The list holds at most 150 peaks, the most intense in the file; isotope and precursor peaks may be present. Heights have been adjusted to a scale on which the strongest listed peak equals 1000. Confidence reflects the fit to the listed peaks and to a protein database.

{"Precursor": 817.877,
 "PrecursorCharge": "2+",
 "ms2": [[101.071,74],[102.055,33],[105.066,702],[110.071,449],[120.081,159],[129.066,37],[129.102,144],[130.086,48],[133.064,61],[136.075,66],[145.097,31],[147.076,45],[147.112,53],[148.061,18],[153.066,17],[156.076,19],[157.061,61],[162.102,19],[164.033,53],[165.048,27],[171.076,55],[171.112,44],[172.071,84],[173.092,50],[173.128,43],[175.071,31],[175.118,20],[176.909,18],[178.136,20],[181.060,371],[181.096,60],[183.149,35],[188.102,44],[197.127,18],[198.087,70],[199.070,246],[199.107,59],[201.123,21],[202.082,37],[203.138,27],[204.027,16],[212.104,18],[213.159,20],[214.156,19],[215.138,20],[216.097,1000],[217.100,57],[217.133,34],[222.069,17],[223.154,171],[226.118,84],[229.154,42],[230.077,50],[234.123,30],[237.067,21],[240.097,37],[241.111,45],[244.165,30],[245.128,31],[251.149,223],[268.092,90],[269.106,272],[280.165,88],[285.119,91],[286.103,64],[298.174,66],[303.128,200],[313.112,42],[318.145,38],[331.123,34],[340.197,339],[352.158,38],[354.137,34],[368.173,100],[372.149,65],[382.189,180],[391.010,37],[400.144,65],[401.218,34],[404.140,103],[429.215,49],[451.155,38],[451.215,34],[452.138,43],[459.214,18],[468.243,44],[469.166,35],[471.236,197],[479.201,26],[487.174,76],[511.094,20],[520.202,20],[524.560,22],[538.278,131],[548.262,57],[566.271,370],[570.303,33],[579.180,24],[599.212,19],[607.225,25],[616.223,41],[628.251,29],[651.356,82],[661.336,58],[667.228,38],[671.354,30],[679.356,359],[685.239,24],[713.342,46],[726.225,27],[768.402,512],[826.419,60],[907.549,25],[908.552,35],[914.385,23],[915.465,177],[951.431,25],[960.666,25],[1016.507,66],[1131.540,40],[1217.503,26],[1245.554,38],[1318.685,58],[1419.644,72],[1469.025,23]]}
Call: SQSSNDTFPTVMHIA - near certain, 99%
Molecular formula: C69H107N19O25S
Calculated monoisotopic mass: 1633.7406 Da
Neutral mass: 1633.739 Da
Termini: one end was not made by the enzyme
Assigned peaks: immonium Q (101.071); immonium H (110.071); immonium F (120.081); internal SS-CO (147.076); internal SS-H2O (157.061); internal PT-CO (171.112); internal TV-CO (173.128); internal SS (175.071); internal PT-H2O (181.096); a2 (188.102); b2-H2O (198.087); b2-NH3 (199.070); internal PT (199.107); internal TV (201.123); internal SN (202.082); y2 (203.138); b2 (216.097); b2 13C (217.100); internal FP-CO (217.133); internal HI-CO (223.154); internal ND (230.077); internal MH-CO (241.111); internal FP (245.128); internal HI (251.149); internal MH (269.106); internal PTV-H2O (280.165); b3-H2O (285.119); b3-NH3 (286.103); internal PTV (298.174); b3 (303.128); internal NDT-H2O (313.112); internal NDT (331.123); y3 (340.197); internal VMH (368.173); b4-H2O (372.149); internal MHI (382.189); internal SSND (404.140); internal PTVM (429.215); y4 (471.236); b5-NH3 (487.174); y10(2+) (566.271); y5 (570.303); y6 (671.354); internal PTVMHI (679.356); y7 (768.402); y8 (915.465); y9 (1016.507); y10 (1131.540); y13 (1419.644)

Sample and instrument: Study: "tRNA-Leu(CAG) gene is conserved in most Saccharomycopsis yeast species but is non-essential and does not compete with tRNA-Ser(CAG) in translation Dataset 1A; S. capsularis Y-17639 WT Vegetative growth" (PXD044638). This sample is of Saccharomycopsis capsularis origin. The study tests whether the conserved tRNA-Leu(CAG) gene in Saccharomycopsis yeasts leads to leucine translation of CUG codons, which are normally read as serine. This dataset holds proteomics of wild-type S. capsularis grown vegetatively on YPD agar, measured as whole cell lysates or pseudo-fractions. The sample: strain: NRRL Y-17639; genotype: wild type; material: cells; medium: YPD agar; time: vegetative growth, 3 days. Proteins were subjected to digestion with trypsin. Instrument = Q Exactive. Fragment m/z values are singly charged equivalents where a charge could be assigned, and as recorded otherwise.